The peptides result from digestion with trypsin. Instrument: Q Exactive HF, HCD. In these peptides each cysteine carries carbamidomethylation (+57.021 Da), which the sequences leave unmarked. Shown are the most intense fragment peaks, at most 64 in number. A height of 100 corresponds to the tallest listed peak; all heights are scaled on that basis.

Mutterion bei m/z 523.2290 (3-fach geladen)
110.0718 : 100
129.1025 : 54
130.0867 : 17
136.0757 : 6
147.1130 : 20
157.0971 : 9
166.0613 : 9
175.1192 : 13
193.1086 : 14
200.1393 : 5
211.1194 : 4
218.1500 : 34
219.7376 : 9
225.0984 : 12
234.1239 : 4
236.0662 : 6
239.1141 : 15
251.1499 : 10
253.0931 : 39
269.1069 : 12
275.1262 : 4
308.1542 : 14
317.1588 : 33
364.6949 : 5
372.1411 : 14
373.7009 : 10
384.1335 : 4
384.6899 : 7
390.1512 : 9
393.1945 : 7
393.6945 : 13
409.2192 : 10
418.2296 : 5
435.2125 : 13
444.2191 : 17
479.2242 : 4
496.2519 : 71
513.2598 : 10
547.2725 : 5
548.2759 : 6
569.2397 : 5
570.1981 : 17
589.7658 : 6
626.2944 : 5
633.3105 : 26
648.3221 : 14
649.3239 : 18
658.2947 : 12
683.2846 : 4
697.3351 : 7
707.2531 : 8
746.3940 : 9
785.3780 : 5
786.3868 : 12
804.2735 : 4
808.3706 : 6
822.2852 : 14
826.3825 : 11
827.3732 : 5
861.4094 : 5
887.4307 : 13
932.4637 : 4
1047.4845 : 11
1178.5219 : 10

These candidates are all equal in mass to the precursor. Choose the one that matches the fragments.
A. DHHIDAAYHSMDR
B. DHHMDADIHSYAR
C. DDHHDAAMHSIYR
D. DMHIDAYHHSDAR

B, namely DHHMDADIHSYAR.

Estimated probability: 99%
Annotation: y1 +R (175.1192) | y3 +YA (409.2192) | y4 +S (496.2519) | y5 +H (633.3105) | y5 2+ (317.1588) | y6 +I (746.3940) | y6 2+ (373.7009) | y8 +AD (932.4637) | y9 +D (1047.4845) | y10 +M (1178.5219) | y10 2+ (589.7658) | y11 2+ +H (658.2947) | b2 +DH (253.0931) | b3 +H (390.1512) | b6 +MDA (707.2531) | b7 +D (822.2852) | y4-NH3 (479.2242) | y5-H2O 2+ (308.1542) | y6-H2O 2+ (364.6949) | b3-H2O (372.1411) | b7-H2O (804.2735) | a2 (225.0984) | int IH (251.1499) | int HM (269.1069) | int HH (275.1262) | int HMD (384.1335) | imm(H) (110.0718) | imm(Y) (136.0757)